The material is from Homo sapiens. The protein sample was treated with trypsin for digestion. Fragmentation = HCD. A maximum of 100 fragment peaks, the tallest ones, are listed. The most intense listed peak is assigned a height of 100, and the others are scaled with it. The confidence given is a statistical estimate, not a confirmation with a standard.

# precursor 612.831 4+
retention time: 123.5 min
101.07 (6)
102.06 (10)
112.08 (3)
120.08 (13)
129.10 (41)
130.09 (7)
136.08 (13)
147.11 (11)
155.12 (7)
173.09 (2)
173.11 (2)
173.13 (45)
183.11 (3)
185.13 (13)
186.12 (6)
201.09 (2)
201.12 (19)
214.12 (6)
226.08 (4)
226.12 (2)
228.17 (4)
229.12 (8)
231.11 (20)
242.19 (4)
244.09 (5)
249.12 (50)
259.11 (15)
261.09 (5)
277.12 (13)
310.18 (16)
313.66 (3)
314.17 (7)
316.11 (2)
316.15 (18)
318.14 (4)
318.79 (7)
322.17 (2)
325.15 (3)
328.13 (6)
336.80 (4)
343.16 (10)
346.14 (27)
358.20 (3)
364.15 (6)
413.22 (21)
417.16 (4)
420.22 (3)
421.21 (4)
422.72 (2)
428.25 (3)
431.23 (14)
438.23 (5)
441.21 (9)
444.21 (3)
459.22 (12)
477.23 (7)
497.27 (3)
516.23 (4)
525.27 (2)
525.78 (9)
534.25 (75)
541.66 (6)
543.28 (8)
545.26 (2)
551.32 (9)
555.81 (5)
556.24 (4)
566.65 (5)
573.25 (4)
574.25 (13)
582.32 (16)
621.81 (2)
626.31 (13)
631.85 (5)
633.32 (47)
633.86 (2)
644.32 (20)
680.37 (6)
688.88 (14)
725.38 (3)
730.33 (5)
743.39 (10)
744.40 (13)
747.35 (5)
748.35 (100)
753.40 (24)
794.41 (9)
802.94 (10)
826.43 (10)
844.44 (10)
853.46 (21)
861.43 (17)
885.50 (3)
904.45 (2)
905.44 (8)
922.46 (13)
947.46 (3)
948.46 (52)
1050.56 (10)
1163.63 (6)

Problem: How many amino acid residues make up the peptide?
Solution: Peptide length = 21 residues.

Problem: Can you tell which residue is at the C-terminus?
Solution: K, lysine.

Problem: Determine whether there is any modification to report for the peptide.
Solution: No, none.

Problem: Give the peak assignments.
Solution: 147.11 y1 +K, 310.18 y2 +Y, 438.23 y3 +Q, 551.32 y4 +L, 680.37 y5 +E, 794.41 y6 +N, 922.46 y7 +Q, 1050.56 y8 +K, 525.78 y8^2, 582.32 y9^2 +L, 631.85 y10^2 +V, 688.88 y11^2 +N, 753.40 y12^2 +E, 802.94 y13^2 +V, 853.46 y14^2 +T, 228.17 b2 +VK, 428.25 b4 +AE, 543.28 b5 +D, 644.32 b6 +T, 743.39 b7 +V, 844.44 b8 +T, 422.72 b8^2, 129.10 y1-H2O, 130.09 y1-NH3, 420.22 y3-H2O, 421.21 y3-NH3, 904.45 y7-H2O, 905.44 y7-NH3, 744.40 y12-H2O^2, 525.27 b5-H2O, 626.31 b6-H2O, 313.66 b6-H2O^2, 725.38 b7-H2O, 826.43 b8-H2O, 316.11 internal AED, 316.15 internal DTV, 325.15 internal VEN-H2O, 343.16 internal VEN, 417.16 internal AEDT, 444.21 internal KAED, 534.25 internal ELQY, 101.07 immonium Q, 102.06 immonium E, 136.08 immonium Y

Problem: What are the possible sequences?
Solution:
  VKAEDTVTVENVLKQNELQYK (0.99)